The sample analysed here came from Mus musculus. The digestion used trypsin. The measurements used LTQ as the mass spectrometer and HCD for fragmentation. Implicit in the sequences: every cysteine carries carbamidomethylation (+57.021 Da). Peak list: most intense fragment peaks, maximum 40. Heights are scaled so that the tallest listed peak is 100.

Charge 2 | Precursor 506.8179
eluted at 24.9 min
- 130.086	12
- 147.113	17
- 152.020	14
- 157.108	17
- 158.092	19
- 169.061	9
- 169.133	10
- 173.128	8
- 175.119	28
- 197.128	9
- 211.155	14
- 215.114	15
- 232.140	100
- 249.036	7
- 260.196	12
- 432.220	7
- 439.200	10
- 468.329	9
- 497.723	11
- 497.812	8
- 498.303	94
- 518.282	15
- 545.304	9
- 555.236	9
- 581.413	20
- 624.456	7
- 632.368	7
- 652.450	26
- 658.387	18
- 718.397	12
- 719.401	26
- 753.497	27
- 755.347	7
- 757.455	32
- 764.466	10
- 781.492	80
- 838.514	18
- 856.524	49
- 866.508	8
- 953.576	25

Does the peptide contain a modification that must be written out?
No, nothing to report.

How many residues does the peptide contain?
Number of residues: 9.

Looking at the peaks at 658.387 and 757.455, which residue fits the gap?
The residue mass of valine (V) is 99.068, which matches the gap of 99.068.

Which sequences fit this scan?
RVVLLAEGR
Confidence in the match: very strong, 99%
Close rivals: none

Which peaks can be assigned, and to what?
175.119: y1 | 232.140: y2 | 432.220: y4 | 545.304: y5 | 658.387: y6 | 757.455: y7 | 856.524: y8 | 468.329: b4 | 581.413: b5 | 652.450: b6 | 781.492: b7 | 838.514: b8 | 157.108: y1-18 | 158.092: y1-17 | 215.114: y2-17 | 764.466: b7-17 | 624.456: a6 | 753.497: a7 | 497.812: precursor-18^2+ | 498.303: precursor-17^2+

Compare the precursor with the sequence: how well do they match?
The deviation from the calculated m/z of 506.8167 is +2.3 ppm.

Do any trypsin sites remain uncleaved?
The count is 1, after R1.

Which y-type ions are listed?
y1, y2, y4, y5, y6, y7 and y8.